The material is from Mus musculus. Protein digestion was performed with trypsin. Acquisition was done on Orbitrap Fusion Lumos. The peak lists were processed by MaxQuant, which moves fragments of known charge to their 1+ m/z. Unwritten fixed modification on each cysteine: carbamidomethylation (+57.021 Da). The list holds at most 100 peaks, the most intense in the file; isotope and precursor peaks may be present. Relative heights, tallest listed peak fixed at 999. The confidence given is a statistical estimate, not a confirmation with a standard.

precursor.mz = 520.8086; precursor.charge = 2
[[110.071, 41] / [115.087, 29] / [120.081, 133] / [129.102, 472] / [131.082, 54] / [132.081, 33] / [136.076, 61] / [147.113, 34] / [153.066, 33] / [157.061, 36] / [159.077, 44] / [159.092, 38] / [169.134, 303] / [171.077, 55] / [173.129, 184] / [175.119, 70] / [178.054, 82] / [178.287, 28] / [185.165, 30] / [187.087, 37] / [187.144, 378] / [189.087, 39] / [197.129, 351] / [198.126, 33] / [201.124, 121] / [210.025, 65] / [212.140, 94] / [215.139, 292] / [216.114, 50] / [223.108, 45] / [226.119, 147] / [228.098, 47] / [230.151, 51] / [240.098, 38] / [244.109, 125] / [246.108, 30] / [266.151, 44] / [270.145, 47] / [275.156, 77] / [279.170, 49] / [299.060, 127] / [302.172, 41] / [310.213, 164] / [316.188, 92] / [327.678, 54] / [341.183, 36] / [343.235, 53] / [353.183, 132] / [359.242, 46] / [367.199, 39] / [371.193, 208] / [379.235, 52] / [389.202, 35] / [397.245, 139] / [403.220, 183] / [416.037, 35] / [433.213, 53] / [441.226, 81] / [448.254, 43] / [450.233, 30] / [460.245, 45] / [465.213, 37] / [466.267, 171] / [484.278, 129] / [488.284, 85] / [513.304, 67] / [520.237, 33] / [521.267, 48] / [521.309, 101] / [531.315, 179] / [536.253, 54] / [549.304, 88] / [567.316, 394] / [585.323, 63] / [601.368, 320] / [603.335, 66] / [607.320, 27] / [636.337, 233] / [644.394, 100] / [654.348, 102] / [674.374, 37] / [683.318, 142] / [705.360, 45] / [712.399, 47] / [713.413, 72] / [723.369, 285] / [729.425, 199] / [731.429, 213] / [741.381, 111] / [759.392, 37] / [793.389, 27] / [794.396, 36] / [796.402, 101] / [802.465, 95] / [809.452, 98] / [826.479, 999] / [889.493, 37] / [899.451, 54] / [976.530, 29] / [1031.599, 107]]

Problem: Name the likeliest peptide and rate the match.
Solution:
1. TLPQLEALR [99%]

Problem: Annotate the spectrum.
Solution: 175.119 [y1], 359.242 [y3], 488.284 [y4], 601.368 [y5], 729.425 [y6], 826.479 [y7], 215.139 [b2], 712.399 [y6-NH3], 809.452 [y7-NH3], 197.129 [b2-H2O], 187.144 [a2], 353.183 [int(QLE-H2O)], 371.193 [int(QLE)]

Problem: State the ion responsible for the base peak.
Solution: The ion observed at m/z 826.479 is y7. It represents the last 7 residues (PQLEALR), charge 1+.

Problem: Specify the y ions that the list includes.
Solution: y1, y3, y4, y5, y6 and y7.

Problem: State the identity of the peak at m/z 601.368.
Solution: Ion: y5. m/z: 601.368. Corresponds to the last 5 residues (LEALR), charge 1+.